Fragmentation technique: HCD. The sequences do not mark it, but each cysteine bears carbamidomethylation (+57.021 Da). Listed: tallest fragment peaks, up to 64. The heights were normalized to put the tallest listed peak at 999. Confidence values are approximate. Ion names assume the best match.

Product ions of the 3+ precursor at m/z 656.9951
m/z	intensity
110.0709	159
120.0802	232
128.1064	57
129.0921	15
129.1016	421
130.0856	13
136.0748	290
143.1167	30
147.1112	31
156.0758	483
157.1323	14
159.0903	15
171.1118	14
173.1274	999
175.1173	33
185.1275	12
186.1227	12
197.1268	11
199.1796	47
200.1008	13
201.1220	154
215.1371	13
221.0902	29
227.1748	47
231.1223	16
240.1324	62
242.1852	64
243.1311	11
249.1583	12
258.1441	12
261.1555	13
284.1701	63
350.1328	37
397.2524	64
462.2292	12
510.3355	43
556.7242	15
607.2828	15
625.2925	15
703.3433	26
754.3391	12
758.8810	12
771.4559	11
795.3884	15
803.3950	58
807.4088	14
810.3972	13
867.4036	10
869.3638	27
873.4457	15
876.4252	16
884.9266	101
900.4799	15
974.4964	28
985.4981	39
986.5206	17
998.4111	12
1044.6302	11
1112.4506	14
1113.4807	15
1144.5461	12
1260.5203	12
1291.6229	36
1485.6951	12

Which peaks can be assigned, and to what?
110.0709 Imm-H | 120.0802 Imm-F | 136.0748 Imm-Y | 156.0758 y1 | 173.1274 a2 | 199.1796 internal IL-CO | 201.1220 b2 | 221.0902 internal YG | 227.1748 internal IL | 240.1324 internal EK-H2O | 242.1852 internal LK | 258.1441 internal EK | 261.1555 internal FI | 284.1701 y2 | 350.1328 internal YGE | 397.2524 y3 | 462.2292 internal GEKF | 510.3355 y4 | 771.4559 y6 | 803.3950 y13++ | 884.9266 y14++ | 900.4799 y7 | 1144.5461 y9 | 1291.6229 y10

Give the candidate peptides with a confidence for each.
SIYGEKFEDENFILKH - firm, 99%